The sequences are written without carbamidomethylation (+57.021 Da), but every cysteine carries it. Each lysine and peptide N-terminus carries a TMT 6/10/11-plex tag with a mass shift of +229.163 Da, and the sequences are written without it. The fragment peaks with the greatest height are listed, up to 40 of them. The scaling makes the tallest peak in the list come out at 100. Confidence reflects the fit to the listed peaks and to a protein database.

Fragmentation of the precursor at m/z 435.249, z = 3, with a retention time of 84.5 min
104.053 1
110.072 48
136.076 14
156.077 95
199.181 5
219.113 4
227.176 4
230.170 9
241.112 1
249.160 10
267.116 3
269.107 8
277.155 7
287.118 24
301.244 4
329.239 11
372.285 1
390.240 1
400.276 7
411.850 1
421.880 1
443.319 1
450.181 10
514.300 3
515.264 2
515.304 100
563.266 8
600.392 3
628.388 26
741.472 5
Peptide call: VADLLLYMH (0.99)
Chemical formula: C58[13C]4H99N12[15N]O15S; Bonds covered: 8 of 8; Neutral mass: 1302.725 Da
Peak labels: Imm-M (104.053), Imm-H (110.072), Imm-Y (136.076), y1 (156.077), LL-28 internal (199.181), LL internal (227.176), whole tag (230.170), LY-28 internal (249.160), y2-18 (269.107), LY internal (277.155), y2 (287.118), a1 (301.244), b1 (329.239), a2 (372.285), LLY internal (390.240), b2 (400.276), y3 (450.181), b3 (515.304), y4 (563.266), a4 (600.392), b4 (628.388), b5 (741.472)

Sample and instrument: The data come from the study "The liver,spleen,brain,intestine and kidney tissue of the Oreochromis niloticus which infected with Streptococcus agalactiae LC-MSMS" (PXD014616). The sample analysed here came from Oreochromis niloticus niloticus. Sample details: fraction: 5. The digestion used trypsin. Acquisition: HCD on Q Exactive.